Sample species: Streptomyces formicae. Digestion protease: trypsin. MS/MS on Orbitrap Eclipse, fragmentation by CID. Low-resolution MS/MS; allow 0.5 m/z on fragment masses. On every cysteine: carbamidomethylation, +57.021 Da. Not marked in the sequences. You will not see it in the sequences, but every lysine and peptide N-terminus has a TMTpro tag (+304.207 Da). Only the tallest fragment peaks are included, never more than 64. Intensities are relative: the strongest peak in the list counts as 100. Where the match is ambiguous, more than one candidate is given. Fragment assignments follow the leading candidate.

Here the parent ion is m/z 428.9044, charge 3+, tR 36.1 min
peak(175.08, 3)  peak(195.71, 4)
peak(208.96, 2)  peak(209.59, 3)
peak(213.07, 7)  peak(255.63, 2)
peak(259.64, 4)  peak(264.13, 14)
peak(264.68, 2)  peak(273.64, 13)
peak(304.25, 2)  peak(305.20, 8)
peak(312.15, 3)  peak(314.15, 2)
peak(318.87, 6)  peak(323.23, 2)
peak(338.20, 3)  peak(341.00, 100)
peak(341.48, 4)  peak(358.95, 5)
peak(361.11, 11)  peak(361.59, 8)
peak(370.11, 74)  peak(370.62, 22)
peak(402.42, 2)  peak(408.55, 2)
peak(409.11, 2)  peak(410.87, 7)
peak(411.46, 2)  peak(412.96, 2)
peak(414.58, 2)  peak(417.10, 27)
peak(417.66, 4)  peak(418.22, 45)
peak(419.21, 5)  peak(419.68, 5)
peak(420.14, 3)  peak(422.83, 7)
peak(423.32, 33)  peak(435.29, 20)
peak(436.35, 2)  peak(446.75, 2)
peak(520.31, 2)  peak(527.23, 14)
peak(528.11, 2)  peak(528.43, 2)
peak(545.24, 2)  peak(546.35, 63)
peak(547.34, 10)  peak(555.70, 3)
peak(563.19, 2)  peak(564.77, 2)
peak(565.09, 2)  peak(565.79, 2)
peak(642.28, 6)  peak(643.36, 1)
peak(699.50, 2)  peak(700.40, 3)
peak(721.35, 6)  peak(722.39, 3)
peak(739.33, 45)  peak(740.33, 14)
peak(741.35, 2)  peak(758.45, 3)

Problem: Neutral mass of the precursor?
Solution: By the relation M = (m/z − 1.00728) × 3, M is 1283.691 Da.

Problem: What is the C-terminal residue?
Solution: R = arginine.

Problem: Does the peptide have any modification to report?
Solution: No, none to report.

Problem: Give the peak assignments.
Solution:
mz,ion
175.08,y1
312.15,y2
527.23,y4
264.13,y4(2+)
642.28,y5
739.33,y6
370.11,y6(2+)
418.22,b1
546.35,b2
273.64,b2(2+)
758.45,b4
721.35,y6-H2O
361.11,y6-H2O(2+)
419.21,b1 M+1
528.11,y4 M+1
547.34,b2 M+1
722.39,y6-H2O M+1
740.33,y6 M+1

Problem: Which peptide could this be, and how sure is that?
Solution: LQPDTNHR
Assignment confidence: near certain
Alternatives: none in contention

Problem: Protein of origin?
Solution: Probable allantoicase (alc, A0A291QJ86), residues 316 to 323.